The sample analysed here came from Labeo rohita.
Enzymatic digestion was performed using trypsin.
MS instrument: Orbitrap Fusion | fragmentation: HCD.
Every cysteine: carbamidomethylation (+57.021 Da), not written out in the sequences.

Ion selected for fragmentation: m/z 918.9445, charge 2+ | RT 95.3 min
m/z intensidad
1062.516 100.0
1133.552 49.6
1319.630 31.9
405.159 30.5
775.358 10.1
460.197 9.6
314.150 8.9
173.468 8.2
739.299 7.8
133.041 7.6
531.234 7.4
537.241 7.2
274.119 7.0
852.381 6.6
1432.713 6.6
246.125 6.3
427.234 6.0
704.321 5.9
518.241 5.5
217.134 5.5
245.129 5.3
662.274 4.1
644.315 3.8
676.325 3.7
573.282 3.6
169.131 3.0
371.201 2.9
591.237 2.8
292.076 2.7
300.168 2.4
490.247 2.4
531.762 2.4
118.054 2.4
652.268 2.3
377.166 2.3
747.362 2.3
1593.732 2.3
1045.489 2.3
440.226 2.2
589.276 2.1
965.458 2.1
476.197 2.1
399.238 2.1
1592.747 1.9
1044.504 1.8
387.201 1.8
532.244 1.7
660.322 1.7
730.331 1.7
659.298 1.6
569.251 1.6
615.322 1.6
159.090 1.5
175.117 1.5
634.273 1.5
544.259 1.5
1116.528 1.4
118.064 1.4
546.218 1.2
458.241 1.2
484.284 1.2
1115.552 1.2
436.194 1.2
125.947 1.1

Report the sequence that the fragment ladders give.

Precursor: m/z 918.9445; charge: 2+; neutral mass: 1835.874 Da.

Here is the y series, read from the C-terminus and starting from water plus a proton (19.018):
y1 175.117: +156.099 = R
y3 436.194: +261.077 = a gap, perhaps C(+57.02) + T, or M(+15.99) + N
y4 537.241: +101.047 = T
y5 652.268: +115.027 = D
y6 739.299: +87.031 = S
y7 852.381: +113.082 = L/I
y8 965.458: +113.077 = L/I
y9 1062.516: +97.058 = P
y10 1133.552: +71.036 = A
y11 1319.630: +186.078 = W
y12 1432.713: +113.083 = L/I
y13 1592.747: +160.034 = C(+57.02)
Between the last y ion and the whole peptide (MH+): 244.13 = a gap, perhaps F + P, or L/I + M

b ladder as read from the N-terminus, with a proton (1.007) as the base:
b2 245.129: +244.122 = a gap, perhaps F + P, or L/I + M
b3 405.159: +160.030 = C(+57.02)
b4 518.241: +113.082 = L/I
b5 704.321: +186.080 = W
b6 775.358: +71.037 = A

Sequence with mass gaps: [244.122 Da]CLWAPLLSDT[261.077 Da]R. L = Leu or Ile.

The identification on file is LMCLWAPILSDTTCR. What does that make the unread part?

The gap of 244.122 is LM, calculated 244.125.
The gap of 261.077 is TC[+57.0215], calculated 261.078.
Calculated mass 1835.873 Da; observed 1835.874 Da.

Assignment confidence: 0.99
Matched peaks:
175.117 → y1
436.194 → y3
537.241 → y4
652.268 → y5
739.299 → y6
852.381 → y7
965.458 → y8
1062.516 → y9
531.762 → y9²⁺
1133.552 → y10
1319.630 → y11
660.322 → y11²⁺
1432.713 → y12
1592.747 → y13
245.129 → b2
405.159 → b3
518.241 → b4
704.321 → b5
775.358 → b6
1044.504 → y9-H2O
1045.489 → y9-NH3
1115.552 → y10-H2O
1116.528 → y10-NH3
217.134 → a2
377.166 → a3
490.247 → a4
676.325 → a5
747.362 → a6
246.125 → internal CL-CO
274.119 → internal CL
292.076 → internal MC
300.168 → internal LW
460.197 → internal CLW
531.234 → internal CLWA
591.237 → internal MCLW
133.041 → imm. C(cam)
159.090 → imm. W